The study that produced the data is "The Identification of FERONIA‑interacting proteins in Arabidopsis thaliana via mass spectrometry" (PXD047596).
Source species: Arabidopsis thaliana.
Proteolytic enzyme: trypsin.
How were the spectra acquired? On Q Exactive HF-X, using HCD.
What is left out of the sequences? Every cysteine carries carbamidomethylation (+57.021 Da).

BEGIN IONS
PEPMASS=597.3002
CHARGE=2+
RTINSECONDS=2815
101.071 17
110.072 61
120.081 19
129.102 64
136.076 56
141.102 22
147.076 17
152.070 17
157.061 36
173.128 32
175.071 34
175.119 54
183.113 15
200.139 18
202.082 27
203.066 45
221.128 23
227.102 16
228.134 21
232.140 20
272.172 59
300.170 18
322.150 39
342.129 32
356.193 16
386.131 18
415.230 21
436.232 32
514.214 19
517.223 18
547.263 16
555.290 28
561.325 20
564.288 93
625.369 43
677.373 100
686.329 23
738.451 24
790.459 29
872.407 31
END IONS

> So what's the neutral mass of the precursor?
It is 1192.586 Da, since (m/z − 1.00728) × 2 gives that value.

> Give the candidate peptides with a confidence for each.
SDSNLIQFNR [0.99]

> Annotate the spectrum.
  101.071 Q immonium
  120.081 F immonium
  175.071 a2
  175.119 y1
  203.066 b2
  386.131 b4-H2O
  436.232 y3
  517.223 b5
  547.263 y4-NH3
  564.288 y4
  677.373 y5
  790.459 y6

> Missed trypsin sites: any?
No missed cleavages.

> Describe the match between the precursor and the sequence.
The m/z calculates to 597.2991, so the error is +1.8 ppm.

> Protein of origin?
Serine/threonine-protein kinase STN7, chloroplastic (STN7, Q9S713), residues 378 to 387 (not unique: other genes encoding it, 1).